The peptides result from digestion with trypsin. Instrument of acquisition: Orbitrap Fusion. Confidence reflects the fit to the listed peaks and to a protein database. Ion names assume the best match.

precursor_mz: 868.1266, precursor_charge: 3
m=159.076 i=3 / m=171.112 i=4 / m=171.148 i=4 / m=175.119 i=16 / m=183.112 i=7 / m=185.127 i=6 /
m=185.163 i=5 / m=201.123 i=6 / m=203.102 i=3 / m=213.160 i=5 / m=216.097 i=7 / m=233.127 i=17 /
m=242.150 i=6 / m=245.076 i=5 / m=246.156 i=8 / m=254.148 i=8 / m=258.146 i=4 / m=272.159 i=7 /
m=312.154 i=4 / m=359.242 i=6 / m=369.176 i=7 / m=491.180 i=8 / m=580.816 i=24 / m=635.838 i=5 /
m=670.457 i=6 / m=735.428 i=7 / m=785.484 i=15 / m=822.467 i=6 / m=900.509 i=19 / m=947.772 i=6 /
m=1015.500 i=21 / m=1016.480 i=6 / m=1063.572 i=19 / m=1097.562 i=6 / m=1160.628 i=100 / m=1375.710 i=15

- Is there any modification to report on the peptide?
  No, there is none to report.

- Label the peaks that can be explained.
  175.119 → y1 +R
246.156 → y2 +A
359.242 → y3 +L
670.457 → y6 +VVL
785.484 → y7 +D
900.509 → y8 +D
1063.572 → y9 +Y
1160.628 → y10 +P
580.816 → y10++
1375.710 → y12 +SQ
201.123 → b2 +LS
272.159 → b3 +A
1015.500 → b10
635.838 → y11-H2O++
183.112 → b2-H2O
254.148 → b3-H2O
159.076 → int SA
171.112 → int GI
185.127 → int AL
185.163 → int VL-CO
213.160 → int VL
216.097 → int SQ
245.076 → int ED

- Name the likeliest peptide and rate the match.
  LSALESGIEDVLSQPYDDVVLLAR
Certainty: secure, 99%

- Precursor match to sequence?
  Referenced to the computed m/z of 868.1252, the error is +1.6 ppm.

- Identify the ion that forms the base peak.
  The peak at m/z 1160.628 is assigned to y10, which represents the last 10 residues (PYDDVVLLAR), charge 1+.

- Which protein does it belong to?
  diguanylate cyclase (SPO2753, Q5LPU6, Ruegeria pomeroyi), residues 92 to 115.

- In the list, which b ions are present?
  b2, b3 and b10.